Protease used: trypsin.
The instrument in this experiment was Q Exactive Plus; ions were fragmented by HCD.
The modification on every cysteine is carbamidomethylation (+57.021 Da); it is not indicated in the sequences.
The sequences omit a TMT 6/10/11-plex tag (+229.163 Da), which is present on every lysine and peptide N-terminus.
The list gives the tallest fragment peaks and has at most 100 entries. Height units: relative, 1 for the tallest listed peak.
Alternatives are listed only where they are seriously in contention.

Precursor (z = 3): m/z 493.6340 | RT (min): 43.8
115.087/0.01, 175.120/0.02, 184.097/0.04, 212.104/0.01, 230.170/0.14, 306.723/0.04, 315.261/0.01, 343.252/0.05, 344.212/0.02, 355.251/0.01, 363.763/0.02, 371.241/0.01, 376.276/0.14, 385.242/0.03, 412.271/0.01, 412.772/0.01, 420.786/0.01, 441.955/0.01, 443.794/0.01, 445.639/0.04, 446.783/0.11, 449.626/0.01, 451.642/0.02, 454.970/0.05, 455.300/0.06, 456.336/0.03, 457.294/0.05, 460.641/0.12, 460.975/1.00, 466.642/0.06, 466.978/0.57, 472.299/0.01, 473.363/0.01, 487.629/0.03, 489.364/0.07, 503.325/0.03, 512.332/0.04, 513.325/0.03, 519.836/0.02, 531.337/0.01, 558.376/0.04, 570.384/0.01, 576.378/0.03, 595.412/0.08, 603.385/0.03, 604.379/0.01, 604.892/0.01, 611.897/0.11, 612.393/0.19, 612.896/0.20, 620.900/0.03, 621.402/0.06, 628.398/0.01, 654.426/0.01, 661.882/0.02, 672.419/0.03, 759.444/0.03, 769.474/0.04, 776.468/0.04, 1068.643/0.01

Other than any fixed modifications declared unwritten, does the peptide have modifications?
Yes, report phosphorylation on S6.

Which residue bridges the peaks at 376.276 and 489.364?
The gap is 113.088, which matches leucine or isoleucine (L/I), residue mass 113.084.

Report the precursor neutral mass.
Neutral mass = 3 × (m/z − 1.00728) = 1477.880 Da.

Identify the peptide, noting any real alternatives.
LLRPNS[Phospho]LK, probability 0.99

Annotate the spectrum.
212.104 [internal-PN], 230.170 [whole tag], 306.723 [b3++], 315.261 [a1+], 343.252 [b1+], 355.251 [b4++], 376.276 [y1+], 385.242 [y5-H3PO4++], 412.271 [b5++], 446.783 [b6-H3PO4++], 456.336 [b2+], 460.975 [p-H3PO4+++], 487.629 [p-H2O+++], 489.364 [y2+], 503.325 [b7-H3PO4++], 519.836 [y7-H3PO4++], 558.376 [y3-H3PO4+], 595.412 [b3-NH3+], 672.419 [y4-H3PO4+], 769.474 [y5-H3PO4+]

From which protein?
MAP kinase-activating death domain protein (Madd, Q80U28), residues 807 to 814.

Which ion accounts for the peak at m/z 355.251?
m/z 355.251 represents b4++, namely the first 4 residues (LLRP), charge 2+.

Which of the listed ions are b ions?
b1, b2, b3, b4 and b5.

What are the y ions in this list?
y1 and y2.